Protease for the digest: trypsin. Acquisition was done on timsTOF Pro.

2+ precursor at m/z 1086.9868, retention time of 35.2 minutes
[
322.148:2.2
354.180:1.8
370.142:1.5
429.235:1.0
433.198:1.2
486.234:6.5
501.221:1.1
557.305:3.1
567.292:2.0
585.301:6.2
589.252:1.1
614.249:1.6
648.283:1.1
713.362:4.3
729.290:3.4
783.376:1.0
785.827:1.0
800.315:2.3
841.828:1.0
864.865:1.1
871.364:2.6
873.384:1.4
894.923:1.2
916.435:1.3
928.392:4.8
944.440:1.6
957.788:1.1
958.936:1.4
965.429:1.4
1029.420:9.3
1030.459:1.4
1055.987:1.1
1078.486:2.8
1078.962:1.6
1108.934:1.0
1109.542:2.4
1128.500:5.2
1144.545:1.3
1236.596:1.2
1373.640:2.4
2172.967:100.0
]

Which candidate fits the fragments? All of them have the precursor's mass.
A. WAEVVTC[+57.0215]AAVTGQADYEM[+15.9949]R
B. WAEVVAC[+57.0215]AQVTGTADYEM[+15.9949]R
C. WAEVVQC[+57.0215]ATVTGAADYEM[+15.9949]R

Select C (WAEVVQC[+57.0215]ATVTGAADYEM[+15.9949]R).

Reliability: 0.99
Peak assignments:
  322.148 y2
  486.234 b4
  557.305 a5
  567.292 b5-H2O
  585.301 b5
  614.249 y4
  713.362 b6
  729.290 y5
  785.827 y14-H2O++
  800.315 y6
  871.364 y7
  873.384 b7
  916.435 a8
  928.392 y8
  944.440 b8
  965.429 y9-CH4SO
  1029.420 y9
  1078.486 precursor-NH3++
  1128.500 y10
  1144.545 b10
  1373.640 b13
  2172.967 precursor